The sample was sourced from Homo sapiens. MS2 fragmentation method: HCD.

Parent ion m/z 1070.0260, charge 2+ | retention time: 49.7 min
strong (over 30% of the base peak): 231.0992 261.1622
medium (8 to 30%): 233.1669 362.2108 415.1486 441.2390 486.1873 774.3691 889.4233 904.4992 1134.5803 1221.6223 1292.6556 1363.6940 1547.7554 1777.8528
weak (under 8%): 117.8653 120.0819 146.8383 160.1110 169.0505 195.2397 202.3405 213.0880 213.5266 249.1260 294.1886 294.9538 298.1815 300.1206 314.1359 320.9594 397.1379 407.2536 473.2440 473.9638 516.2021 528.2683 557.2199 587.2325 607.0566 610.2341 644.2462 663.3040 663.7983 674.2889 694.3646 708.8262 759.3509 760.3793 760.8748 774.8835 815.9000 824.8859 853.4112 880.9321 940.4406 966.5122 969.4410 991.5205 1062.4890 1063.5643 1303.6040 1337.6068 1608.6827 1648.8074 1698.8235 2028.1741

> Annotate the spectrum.
y2+ +PD = 231.0992; y4+ +PL = 441.2390; y5+ +S = 528.2683; y8+ +HST = 853.4112; y11+ +PAL = 1134.5803; y12+ +S = 1221.6223; y13+ +A = 1292.6556; y14+ +A = 1363.6940; y18+ = 1777.8528; y18++ = 889.4233; b2+ +IF = 261.1622; b3+ +T = 362.2108; b17+ = 1698.8235; y2-H2O+ = 213.0880; y16-H2O+ = 1547.7554; y16-H2O++ = 774.3691; a2+ = 233.1669; int(FT) = 249.1260; int(PDS) = 300.1206; int(TPD) = 314.1359; int(PDSD) = 415.1486; int(PDSDA) = 486.1873; Imm-F = 120.0819

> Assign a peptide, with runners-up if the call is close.
- IFTPDSDAASPALHSTSPLPD, almost certain

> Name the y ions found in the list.
y2, y4, y5, y8, y11, y12, y13, y14 and y18.

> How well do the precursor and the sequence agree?
Referenced to the computed m/z of 1070.0157, the error is +9.7 ppm.

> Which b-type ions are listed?
b2, b3 and b17.